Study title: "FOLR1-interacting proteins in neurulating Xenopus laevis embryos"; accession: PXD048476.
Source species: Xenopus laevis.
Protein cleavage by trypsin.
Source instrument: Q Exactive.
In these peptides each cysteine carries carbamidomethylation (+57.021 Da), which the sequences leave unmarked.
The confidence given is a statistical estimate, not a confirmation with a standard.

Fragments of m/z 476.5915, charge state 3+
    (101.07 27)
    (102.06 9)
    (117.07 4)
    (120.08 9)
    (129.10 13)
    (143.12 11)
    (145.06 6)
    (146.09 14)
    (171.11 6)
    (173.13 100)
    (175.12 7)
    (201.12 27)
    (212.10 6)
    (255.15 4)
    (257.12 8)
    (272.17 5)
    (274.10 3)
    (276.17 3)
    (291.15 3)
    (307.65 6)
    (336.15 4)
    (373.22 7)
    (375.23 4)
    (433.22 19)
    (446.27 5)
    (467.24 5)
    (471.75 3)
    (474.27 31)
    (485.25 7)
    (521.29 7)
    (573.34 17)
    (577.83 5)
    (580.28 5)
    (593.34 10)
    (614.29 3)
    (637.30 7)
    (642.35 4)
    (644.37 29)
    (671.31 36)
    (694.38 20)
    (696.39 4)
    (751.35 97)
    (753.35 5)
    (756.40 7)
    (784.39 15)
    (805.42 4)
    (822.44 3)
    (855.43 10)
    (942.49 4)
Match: RAEQEGIAVTTPR
Conf.: 99%
Other possibilities: nothing close
Calculated mass: 1426.7528 Da; Mass error: -0.1 ppm; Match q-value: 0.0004; Measured neutral mass: 1426.753 Da
Matched peaks: y_1 = 175.12, y_2 = 272.17, y_3 = 373.22, y_4 = 474.27, y_5 = 573.34, y_6 = 644.37, b_4 = 485.25, b_5 = 614.29, b_5++ = 307.65, b_6 = 671.31, b_6++ = 336.15, b_7 = 784.39, b_8 = 855.43, y_2-NH3 = 255.15, a_7 = 756.40, imm(Q) = 101.07, imm(E) = 102.06